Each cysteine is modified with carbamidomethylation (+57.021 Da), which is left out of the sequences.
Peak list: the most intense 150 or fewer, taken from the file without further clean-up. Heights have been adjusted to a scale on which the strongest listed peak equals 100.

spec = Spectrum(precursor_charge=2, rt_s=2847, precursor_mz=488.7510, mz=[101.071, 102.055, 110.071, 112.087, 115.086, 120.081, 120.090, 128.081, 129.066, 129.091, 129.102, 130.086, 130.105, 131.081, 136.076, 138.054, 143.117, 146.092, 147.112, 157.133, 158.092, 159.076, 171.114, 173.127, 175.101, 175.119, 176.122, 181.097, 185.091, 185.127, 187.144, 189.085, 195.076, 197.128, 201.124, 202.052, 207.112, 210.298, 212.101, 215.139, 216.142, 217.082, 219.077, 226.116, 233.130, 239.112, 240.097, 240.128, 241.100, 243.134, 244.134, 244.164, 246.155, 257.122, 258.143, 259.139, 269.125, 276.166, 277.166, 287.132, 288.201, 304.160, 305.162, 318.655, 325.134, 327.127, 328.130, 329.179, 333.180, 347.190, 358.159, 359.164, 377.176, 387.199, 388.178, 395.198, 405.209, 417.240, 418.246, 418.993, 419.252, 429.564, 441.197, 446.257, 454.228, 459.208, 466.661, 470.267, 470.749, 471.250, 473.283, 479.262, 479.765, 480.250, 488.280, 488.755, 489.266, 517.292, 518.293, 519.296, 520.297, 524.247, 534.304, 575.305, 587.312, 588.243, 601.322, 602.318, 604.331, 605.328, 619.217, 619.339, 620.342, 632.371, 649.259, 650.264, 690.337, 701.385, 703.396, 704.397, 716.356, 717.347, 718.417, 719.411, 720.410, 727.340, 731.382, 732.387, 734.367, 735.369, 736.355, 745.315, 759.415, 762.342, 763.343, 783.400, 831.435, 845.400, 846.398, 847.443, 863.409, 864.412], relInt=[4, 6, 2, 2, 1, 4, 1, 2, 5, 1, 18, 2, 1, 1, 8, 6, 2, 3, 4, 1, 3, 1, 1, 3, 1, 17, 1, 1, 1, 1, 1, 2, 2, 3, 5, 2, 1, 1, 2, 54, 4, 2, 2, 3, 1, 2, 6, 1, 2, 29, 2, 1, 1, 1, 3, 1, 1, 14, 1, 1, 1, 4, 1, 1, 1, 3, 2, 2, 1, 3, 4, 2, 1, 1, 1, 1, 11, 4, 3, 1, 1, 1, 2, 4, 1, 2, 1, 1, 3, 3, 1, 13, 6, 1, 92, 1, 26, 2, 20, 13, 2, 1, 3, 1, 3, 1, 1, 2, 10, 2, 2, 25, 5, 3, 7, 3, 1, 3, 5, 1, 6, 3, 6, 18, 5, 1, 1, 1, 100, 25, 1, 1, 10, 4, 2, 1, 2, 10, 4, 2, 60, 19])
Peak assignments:
  102.055 Imm-E
  112.087 Imm-R-NH3
  158.092 y1-NH3
  175.119 y1
  176.122 y1 iso1
  189.085 DT-CO internal
  215.139 a2
  216.142 a2 iso1
  217.082 DT internal
  243.134 b2
  244.134 b2 iso1
  259.139 y2-NH3
  276.166 y2
  277.166 y2 iso1
  358.159 b3
  359.164 b3 iso1
  387.199 y3-H2O
  388.178 y3-NH3
  405.209 y3
  441.197 b4-H2O
  459.208 b4
  518.293 y4
  519.296 y4 iso1
  520.297 y4 iso2
  602.318 y5-NH3
  619.339 y5
  620.342 y5 iso1
  716.356 y6-H2O
  717.347 y6-NH3
  734.367 y6
  735.369 y6 iso1
  845.400 y7-H2O
  846.398 y7-H2O iso1
  863.409 y7
  864.412 y7 iso1
Sequence: IEDTLETR, firm
Modifications: none; Molecular formula: C40H69N11O17; Share of listed intensity explained: 53%; Cleavages seen: 7 of 7; Measured neutral mass: 975.487 Da

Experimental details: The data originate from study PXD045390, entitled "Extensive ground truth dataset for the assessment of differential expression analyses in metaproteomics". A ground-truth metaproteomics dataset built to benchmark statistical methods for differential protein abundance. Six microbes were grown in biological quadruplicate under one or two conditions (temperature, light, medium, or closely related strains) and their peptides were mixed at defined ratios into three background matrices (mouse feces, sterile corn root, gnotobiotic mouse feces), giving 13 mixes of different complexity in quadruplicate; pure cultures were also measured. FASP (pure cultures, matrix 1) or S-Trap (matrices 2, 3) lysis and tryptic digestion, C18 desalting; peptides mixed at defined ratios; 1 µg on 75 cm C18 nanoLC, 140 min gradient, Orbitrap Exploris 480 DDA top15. The peptides come from proteins digested with trypsin. Instrument: Orbitrap Exploris 480 (fragmentation by HCD).